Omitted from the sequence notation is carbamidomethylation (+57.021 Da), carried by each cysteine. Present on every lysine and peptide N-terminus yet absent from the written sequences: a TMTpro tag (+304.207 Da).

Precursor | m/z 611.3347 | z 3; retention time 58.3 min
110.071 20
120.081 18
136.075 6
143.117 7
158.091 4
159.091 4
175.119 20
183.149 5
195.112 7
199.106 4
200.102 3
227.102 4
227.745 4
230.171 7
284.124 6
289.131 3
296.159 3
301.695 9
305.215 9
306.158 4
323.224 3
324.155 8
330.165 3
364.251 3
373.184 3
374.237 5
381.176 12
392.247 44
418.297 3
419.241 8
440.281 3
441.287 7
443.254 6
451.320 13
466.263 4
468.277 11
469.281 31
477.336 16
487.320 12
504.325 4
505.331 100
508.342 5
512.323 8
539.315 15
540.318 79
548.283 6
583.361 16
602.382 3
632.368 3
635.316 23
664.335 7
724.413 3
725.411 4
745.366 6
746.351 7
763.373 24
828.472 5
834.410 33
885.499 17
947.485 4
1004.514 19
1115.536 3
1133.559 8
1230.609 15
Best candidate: SIPPEGLAQSELMR
Estimated probability: 0.99
Other contenders: none close
Mass error: -0.6 ppm | Explained intensity: 60% | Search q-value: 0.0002 | Organism: Homo sapiens | Precursor neutral mass: 1830.982 Da | Order taken from the database: none
Fragment assignments:
505.331 → b2
392.247 → b1
834.410 → y7
763.373 → y6
635.316 → y5
175.119 → y1
1004.514 → y9
885.499 → b6
477.336 → a2
1230.609 → y11
381.176 → internal-PPEG
487.320 → b2-18
305.215 → whole tag
1133.559 → y10
324.155 → internal-PPE
419.241 → y3
195.112 → internal-PP
664.335 → y12(2+)
746.351 → y6-17
284.124 → internal-PEG
548.283 → y4
745.366 → y6-18
828.472 → b5
227.102 → internal-PE
158.091 → y1-17
199.106 → internal-PE-28
306.158 → y2
947.485 → y8
289.131 → y2-17
200.102 → internal-AQ
373.184 → y6-18(2+)
364.251 → a1
1115.536 → y10-18
602.382 → b3
330.165 → internal-SEL

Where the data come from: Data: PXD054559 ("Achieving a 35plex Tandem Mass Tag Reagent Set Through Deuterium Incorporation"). Sample source (organism): Homo sapiens. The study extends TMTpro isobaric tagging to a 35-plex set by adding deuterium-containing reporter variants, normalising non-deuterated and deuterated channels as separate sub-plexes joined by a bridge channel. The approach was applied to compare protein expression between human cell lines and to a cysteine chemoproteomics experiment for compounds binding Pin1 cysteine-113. Sample conditions: material: cells. Protein cleavage by trypsin. Fragmentation method: HCD.